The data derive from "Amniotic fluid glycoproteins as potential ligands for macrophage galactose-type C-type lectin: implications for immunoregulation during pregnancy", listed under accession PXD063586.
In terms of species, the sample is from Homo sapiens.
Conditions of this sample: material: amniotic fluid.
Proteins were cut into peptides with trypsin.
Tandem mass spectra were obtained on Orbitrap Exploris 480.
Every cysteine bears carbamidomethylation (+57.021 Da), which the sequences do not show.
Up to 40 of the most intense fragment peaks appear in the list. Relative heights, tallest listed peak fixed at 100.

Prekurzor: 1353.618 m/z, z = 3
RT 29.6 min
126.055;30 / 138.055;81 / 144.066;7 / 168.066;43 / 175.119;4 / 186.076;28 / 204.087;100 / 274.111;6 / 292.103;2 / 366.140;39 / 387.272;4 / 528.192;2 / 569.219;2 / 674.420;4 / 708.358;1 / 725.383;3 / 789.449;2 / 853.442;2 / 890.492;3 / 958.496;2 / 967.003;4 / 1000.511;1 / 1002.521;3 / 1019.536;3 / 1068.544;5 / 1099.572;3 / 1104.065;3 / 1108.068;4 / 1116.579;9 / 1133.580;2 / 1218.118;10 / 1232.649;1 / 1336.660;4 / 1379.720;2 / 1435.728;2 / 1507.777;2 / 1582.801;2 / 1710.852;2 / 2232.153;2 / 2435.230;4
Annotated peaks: HexNAc fragment (138.055), HexNAc fragment (144.066), HexNAc-2H2O (168.066), y(1) (175.119), HexNAc-H2O (186.076), HexNAc (204.087), HexHexNAc (366.140), y(3) (387.272), Hex2HexNAc (528.192), y(6) (674.420), b(7)-NH3 (708.358), b(7) (725.383), y(7) (789.449), b(8) (853.442), y(8) (890.492), y(17)-NH3++ (958.496), y(17)++ (967.003), b(9) (1000.511), y(18)++ (1002.521), y(9) (1019.536), b(10) (1099.572), Y0++ (1116.579), y(10) (1133.580), Y1++ (1218.118), y(11) (1232.649), y(12) (1379.720), y(13) (1507.777), Y0 (2232.153), Y1 (2435.230)
Likeliest peptide: LDAPTNLQFVN(HexNAc5Hex5)ETDSTVLVR isolated at M+1 (prob. 90%)
PTMs: an N-glycan of composition HexNAc5Hex5 on N11 | Theoretical neutral mass: 4056.8044 Da | Matched intensity: 86% | Bonds covered: 12 of 19 | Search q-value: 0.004 | Source protein: Fibronectin (FN1, P02751) | Precursor neutral mass: 4057.832 Da (M+1 peak)